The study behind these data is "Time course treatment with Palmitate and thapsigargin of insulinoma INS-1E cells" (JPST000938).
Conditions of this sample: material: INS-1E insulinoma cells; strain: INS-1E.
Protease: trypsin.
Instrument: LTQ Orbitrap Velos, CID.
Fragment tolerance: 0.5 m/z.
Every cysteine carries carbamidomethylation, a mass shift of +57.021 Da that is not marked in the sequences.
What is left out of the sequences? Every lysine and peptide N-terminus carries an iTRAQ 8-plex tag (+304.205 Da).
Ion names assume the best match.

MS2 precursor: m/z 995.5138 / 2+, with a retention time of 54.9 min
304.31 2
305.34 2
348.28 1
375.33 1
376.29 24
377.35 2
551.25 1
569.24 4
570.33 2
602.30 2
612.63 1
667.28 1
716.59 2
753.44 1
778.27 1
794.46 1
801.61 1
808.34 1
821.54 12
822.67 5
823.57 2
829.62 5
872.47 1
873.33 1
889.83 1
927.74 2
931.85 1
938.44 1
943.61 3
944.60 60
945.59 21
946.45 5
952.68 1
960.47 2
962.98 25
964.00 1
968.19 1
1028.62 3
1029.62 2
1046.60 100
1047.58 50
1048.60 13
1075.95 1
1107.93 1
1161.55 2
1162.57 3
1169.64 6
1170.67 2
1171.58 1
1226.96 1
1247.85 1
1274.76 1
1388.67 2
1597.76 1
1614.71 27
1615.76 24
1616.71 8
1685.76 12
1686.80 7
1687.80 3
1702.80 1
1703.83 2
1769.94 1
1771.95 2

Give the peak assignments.
821.54 = y7; 1046.60 = y9; 1614.71 = y14; 376.29 = b1; 602.30 = b3; 716.59 = b4; 829.62 = b5; 944.60 = b6; 1169.64 = b8; 1028.62 = y9-18; 1685.76 = b13-17; 377.35 = b1 M+1; 822.67 = y7 M+1; 945.59 = b6 M+1; 1047.58 = y9 M+1; 1170.67 = b8 M+1; 1615.76 = y14 M+1; 1686.80 = b13-17 M+1

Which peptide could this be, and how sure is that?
{"APENIDPQPGSYEIR": "secure, 99%"}

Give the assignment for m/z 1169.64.
Ion b8 is the peak at m/z 1169.64: the first 8 residues (APENIDPQ), charge 1+.